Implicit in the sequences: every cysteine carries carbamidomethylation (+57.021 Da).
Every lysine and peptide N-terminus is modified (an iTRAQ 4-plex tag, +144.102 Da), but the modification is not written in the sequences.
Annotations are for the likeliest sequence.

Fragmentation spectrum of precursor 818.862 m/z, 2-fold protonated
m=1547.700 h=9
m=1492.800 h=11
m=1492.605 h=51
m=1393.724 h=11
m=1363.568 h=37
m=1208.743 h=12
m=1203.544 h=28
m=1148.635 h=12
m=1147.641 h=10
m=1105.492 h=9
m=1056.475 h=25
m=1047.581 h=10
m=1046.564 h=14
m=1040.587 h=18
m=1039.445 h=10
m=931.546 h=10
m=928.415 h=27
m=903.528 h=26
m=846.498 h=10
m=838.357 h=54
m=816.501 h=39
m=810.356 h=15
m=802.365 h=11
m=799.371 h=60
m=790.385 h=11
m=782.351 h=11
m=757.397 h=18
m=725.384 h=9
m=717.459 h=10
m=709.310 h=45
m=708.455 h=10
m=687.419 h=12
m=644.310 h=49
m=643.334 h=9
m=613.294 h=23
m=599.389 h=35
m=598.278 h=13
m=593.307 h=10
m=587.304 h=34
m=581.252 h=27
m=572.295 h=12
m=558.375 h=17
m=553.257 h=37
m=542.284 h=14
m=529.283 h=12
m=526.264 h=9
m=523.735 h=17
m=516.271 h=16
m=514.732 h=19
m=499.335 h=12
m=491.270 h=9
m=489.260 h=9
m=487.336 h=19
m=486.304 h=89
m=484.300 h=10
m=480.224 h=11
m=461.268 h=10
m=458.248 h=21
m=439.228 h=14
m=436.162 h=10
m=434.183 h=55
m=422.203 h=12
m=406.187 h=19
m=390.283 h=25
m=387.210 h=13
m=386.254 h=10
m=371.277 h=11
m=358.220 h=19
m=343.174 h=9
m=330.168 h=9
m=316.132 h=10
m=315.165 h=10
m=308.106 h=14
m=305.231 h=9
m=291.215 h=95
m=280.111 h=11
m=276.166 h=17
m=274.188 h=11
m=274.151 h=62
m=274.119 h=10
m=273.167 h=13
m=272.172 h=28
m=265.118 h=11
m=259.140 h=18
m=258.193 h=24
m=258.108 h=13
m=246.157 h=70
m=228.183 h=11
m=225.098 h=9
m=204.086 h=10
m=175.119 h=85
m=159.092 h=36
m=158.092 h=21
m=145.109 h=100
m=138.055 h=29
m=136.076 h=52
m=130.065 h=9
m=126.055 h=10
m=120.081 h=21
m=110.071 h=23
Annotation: imm. F (120.081) | imm. Y (136.076) | tag ion (145.109) | y1-NH3 (158.092) | imm. W (159.092) | y1 (175.119) | a1 (246.157) | y2-NH3 (259.140) | b1 (274.151) | y2 (276.166) | a2 (406.187) | y3-NH3 (422.203) | b2 (434.183) | internal CFQ (436.162) | y3 (439.228) | y4 (526.264) | a3 (553.257) | b3 (581.252) | y5 (613.294) | b4 (709.310) | y6-NH3 (782.351) | y6 (799.371) | parent-NH3 2+ (810.356) | b5 (838.357) | y7 (928.415) | y8-NH3 (1039.445) | y8 (1056.475) | y9 (1203.544) | y10 (1363.568)
Peptide call: ECFQEWSSYTR [confident, 99%]
Chemical formula: C69[13C]3H101N18[15N]O23S
Calculated monoisotopic mass: 1635.7109 Da
Share of listed intensity explained: 45%
Cleavages seen: 10 of 10
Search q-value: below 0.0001
Protein: Multidrug and toxin extrusion protein 2 (Slc47a2, Q3V050)
Protein positions: 260-270
Taxon: Mus musculus
Neutral mass: 1635.709 Da

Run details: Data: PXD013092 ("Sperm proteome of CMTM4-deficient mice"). Sample origin: Mus musculus. Recorded for this sample: material: sperm; itraq mix: Cmtm4 knockout and wild type. Digestion of the proteins employed trypsin. Run on Q Exactive.